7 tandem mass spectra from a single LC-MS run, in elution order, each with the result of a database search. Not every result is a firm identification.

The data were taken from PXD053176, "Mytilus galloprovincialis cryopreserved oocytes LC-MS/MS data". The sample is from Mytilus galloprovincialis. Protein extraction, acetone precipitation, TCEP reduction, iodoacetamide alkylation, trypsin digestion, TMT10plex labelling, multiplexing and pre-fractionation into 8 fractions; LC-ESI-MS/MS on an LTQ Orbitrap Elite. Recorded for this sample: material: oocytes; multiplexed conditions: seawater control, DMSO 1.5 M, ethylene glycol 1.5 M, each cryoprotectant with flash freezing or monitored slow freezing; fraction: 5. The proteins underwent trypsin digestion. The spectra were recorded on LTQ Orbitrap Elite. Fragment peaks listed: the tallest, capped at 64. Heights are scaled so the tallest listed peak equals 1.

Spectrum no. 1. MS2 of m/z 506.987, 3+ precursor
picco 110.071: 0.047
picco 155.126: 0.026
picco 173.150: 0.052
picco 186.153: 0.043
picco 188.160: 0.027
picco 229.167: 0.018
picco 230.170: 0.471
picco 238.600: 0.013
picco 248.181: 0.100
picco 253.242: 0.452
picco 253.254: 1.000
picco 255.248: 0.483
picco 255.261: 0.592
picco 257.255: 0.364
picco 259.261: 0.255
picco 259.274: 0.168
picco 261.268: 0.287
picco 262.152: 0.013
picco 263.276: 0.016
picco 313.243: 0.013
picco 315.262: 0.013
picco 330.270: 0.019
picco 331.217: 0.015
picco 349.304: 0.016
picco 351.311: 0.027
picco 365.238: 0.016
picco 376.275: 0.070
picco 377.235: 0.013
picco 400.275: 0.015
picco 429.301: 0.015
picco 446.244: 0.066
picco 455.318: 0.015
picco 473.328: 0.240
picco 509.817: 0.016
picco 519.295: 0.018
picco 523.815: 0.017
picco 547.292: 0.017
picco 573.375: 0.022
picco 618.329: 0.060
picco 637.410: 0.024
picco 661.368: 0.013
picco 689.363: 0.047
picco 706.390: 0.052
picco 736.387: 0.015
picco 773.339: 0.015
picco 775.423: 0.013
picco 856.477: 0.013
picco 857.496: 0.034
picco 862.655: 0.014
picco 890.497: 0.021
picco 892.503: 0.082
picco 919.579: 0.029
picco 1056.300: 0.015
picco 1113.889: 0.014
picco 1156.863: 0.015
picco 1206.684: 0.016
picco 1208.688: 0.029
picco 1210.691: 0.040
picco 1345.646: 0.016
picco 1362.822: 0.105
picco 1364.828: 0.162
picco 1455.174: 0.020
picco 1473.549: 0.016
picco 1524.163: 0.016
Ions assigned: cleaved tag (230.170), b1 (331.217), y1 (376.275), b2 (446.244), y2-H2O (455.318), y2 (473.328), a3 (519.295), b6++ (523.815), b3 (547.292), b4 (618.329), a5 (661.368), b5 (689.363)
Best hit: (tmt)-TDTAAK(tmt)PK(tmt) (90%)
Elemental formula: C59[13C]12H122N13[15N]3O19
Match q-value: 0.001
Measured neutral mass: 1517.939 Da
Order not fixed by the main ion series: none

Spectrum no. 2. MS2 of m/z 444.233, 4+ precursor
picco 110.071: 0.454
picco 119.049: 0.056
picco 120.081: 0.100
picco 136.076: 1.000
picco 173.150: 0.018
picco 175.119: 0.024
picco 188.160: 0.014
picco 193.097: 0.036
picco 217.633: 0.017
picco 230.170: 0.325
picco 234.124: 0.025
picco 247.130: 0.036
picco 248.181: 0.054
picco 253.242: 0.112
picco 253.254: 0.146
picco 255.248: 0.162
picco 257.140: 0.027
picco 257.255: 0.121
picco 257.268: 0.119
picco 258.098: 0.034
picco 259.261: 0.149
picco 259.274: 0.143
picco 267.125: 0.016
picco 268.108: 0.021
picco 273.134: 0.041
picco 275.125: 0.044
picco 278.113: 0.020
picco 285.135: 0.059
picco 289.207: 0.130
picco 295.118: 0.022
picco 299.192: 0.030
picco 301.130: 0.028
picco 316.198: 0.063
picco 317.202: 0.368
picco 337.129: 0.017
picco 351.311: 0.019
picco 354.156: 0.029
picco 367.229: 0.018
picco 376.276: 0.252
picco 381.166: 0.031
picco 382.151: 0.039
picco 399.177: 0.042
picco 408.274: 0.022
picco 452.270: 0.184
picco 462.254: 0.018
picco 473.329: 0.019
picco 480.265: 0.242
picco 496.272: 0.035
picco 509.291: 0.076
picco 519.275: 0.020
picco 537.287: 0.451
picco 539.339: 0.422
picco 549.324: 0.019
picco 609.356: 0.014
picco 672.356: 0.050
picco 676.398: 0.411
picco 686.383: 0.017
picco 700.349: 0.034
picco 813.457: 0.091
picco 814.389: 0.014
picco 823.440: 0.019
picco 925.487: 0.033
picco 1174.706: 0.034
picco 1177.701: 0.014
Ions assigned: H immonium (110.071), F immonium (120.081), Y immonium (136.076), cleaved tag (230.170), int HH-CO (247.130), int FH-CO (257.140), int HY-CO (273.134), int HH (275.125), int YN (278.113), int FH (285.135), a1 (289.207), int HY (301.130), b1 (317.202), y1 (376.276), int NFH (399.177), a2 (452.270), b2-H2O (462.254), b2 (480.265), a3 (509.291), b3-H2O (519.275), b3 (537.287), y2 (539.339), a4 (672.356), y3 (676.398), b4 (700.349), y4 (813.457), b5 (814.389)
Best hit: (tmt)-SYGYNFHHYK(tmt) (99%)
Elemental formula: C79[13C]8H118N18[15N]2O20
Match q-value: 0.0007
Measured neutral mass: 1772.903 Da
Order not fixed by the main ion series: none

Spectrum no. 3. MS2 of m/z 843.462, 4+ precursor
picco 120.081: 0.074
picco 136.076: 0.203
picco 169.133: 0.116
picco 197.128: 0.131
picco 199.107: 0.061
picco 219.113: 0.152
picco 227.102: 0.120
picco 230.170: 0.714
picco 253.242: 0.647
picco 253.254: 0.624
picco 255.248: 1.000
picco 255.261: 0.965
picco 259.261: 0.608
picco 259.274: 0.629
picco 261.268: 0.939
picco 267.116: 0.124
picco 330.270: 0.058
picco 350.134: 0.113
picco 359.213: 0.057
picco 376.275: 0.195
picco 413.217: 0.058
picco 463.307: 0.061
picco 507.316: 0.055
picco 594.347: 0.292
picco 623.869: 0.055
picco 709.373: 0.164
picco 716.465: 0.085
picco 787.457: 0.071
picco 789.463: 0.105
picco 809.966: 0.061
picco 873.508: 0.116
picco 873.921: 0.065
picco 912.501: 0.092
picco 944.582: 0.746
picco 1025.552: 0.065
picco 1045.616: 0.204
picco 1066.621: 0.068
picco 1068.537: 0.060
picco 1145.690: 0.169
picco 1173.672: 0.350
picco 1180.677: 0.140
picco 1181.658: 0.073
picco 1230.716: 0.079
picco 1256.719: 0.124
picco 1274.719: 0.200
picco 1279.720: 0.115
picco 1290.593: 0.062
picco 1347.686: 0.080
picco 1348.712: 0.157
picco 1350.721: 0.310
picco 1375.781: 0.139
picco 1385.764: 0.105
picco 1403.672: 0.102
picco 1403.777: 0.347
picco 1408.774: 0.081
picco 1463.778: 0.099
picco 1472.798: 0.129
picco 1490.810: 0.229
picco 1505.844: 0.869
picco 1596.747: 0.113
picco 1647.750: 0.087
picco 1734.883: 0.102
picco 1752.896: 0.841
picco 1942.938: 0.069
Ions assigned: F immonium (120.081), cleaved tag (230.170), int SFD (350.134), b1 (359.213), y1 (376.275), y2 (507.316), y3 (594.347), y4 (709.373), b2 (716.465), y10++ (809.966), int PEVNK(tmt)D (912.501), b4 (944.582), b5 (1045.616), y5 (1066.621), a6 (1145.690), b6 (1173.672), y6 (1180.677), b7-H2O (1256.719), b7 (1274.719), a8 (1375.781), b8-H2O (1385.764), b8 (1403.777), y8 (1408.774), b9-H2O (1472.798), b9 (1490.810), y9 (1505.844), b11-H2O (1734.883), b11 (1752.896)
Best hit: (tmt)-EK(tmt)IDTQTESFDIPEVNK(tmt)DSMK(tmt) (99%)
Elemental formula: C136[13C]16H248N30[15N]4O48S
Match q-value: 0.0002
Measured neutral mass: 3369.819 Da
Order not fixed by the main ion series: I3-D4, F10-D11, E14-V15

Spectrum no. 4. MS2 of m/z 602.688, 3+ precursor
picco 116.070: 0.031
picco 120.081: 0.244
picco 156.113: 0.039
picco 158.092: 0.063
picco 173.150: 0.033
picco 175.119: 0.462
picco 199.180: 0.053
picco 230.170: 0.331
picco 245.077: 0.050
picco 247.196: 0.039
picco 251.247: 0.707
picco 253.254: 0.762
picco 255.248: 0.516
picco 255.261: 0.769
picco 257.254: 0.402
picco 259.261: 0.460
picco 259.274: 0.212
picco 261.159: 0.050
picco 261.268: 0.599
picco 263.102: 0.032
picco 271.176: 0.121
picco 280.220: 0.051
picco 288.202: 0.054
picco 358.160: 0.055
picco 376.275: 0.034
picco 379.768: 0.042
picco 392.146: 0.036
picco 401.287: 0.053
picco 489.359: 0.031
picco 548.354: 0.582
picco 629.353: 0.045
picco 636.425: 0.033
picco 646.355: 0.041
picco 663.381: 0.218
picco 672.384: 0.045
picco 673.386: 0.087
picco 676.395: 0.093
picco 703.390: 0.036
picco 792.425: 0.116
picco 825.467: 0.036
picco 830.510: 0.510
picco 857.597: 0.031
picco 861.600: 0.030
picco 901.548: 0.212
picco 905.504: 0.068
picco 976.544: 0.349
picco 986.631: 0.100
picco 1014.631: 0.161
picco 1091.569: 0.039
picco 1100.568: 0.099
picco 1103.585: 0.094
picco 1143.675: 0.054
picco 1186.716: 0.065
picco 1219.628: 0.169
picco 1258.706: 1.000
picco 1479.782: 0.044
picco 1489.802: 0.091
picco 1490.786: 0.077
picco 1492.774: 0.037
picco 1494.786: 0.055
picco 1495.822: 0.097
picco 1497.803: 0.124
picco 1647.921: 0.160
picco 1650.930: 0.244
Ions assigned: F immonium (120.081), y1-NH3 (158.092), y1 (175.119), cleaved tag (230.170), y2-NH3 (271.176), y2 (288.202), int LED (358.160), int EDF (392.146), y3 (401.287), y4 (548.354), y5-NH3 (646.355), y5 (663.381), b9++ (703.390), y6 (792.425), b4 (830.510), b5 (901.548), y7 (905.504), y8 (976.544), a6 (986.631), b6 (1014.631), y9 (1091.569), b7 (1143.675), y11 (1219.628), b8 (1258.706)
Best hit: (tmt)-K(tmt)GADALEDFLIR (99%)
Elemental formula: C76[13C]8H138N18[15N]2O23
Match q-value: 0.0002
Measured neutral mass: 1805.042 Da
Order not fixed by the main ion series: G2-A3

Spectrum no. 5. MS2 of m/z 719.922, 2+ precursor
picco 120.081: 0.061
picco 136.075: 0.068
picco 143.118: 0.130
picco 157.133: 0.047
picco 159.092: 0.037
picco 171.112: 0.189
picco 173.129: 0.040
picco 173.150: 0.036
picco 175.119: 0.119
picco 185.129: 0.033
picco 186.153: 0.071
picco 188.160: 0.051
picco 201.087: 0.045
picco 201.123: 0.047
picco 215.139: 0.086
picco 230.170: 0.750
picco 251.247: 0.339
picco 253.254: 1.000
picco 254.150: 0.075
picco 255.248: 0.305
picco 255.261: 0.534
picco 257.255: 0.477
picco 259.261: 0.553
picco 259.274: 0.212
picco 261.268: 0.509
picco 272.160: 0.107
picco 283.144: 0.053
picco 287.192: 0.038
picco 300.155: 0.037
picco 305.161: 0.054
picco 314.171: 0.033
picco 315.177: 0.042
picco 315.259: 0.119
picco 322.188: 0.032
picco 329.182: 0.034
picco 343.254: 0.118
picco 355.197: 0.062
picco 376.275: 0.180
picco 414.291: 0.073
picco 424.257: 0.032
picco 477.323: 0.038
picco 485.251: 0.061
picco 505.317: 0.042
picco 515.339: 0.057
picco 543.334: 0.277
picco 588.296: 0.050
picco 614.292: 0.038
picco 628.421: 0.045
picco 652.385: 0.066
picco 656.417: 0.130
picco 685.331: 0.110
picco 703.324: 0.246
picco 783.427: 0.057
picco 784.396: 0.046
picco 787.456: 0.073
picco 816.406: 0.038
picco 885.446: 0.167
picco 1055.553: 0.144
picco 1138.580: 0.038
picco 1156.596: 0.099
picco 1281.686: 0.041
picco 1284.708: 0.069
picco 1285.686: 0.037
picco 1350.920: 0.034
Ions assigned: F immonium (120.081), cleaved tag (230.170), a1 (315.259), b1 (343.254), y1 (376.275), b2 (414.291), y2 (505.317), a3 (515.339), b3 (543.334), a4 (628.421), y3 (652.385), b4 (656.417), y4 (783.427), b5 (787.456)
Best hit: (tmt)-LAEIMFEK(tmt) (90%)
Elemental formula: C61[13C]8H113N11[15N]2O17S
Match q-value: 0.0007
Measured neutral mass: 1437.829 Da
Order not fixed by the main ion series: none

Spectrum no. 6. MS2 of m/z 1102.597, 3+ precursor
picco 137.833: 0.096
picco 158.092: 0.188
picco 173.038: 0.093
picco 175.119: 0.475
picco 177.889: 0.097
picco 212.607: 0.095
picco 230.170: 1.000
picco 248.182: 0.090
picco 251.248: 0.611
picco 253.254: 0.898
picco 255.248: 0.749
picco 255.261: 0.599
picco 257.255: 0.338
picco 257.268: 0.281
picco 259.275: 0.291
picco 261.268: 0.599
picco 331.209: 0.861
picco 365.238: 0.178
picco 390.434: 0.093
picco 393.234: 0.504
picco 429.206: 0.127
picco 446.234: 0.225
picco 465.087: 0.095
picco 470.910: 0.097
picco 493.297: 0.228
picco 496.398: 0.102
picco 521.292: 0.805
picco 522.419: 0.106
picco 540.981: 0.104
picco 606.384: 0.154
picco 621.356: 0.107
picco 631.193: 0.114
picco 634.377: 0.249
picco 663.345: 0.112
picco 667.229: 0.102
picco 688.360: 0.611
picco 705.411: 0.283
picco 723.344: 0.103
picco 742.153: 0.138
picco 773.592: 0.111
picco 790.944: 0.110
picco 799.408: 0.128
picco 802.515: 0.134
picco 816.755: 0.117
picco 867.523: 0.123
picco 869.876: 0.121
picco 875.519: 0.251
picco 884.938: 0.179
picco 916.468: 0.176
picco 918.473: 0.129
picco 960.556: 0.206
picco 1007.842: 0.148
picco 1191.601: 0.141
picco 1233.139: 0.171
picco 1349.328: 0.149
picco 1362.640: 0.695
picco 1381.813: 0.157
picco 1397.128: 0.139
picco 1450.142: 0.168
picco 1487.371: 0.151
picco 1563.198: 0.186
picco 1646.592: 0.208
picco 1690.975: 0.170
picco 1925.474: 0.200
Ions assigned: y1-NH3 (158.092), y1 (175.119), cleaved tag (230.170), y3 (331.209), a1 (365.238), b1 (393.234), y4-NH3 (429.206), y4 (446.234), a2 (493.297), b2 (521.292), a3 (606.384), b3 (634.377), y6 (688.360), b4 (705.411), b6 (875.519), y8 (916.468), y12 (1362.640)
Best hit: (tmt)-YQIALGTTPGGGQIK(tmt)PFSDIDLEDGVR (90%)
Elemental formula: C142[13C]8H239N35[15N]2O46
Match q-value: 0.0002
Measured neutral mass: 3304.769 Da
Order not fixed by the main ion series: L5-G6, T7-K15, P16-D19, I20-D21, L22-E23, G25-V26

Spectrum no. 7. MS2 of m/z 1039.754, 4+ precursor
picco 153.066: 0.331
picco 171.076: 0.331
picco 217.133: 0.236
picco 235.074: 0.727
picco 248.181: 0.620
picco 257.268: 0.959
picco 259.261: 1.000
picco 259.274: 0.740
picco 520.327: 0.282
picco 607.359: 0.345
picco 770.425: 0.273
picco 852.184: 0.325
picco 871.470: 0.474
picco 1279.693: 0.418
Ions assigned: y3 (520.327), y4 (607.359), y5 (770.425), y6 (871.470)
Best hit: (tmt)-MSTPFTDDM(ox)EIFLDHQGTSSELISQASATYSGSK(tmt) (30%); alternatively (tmt)-M(ox)STPFTDDMEIFLDHQGTSSELISQASATYSGSK(tmt) (30%)
Same sequence; the site is what is uncertain.
Measured neutral mass: 4154.987 Da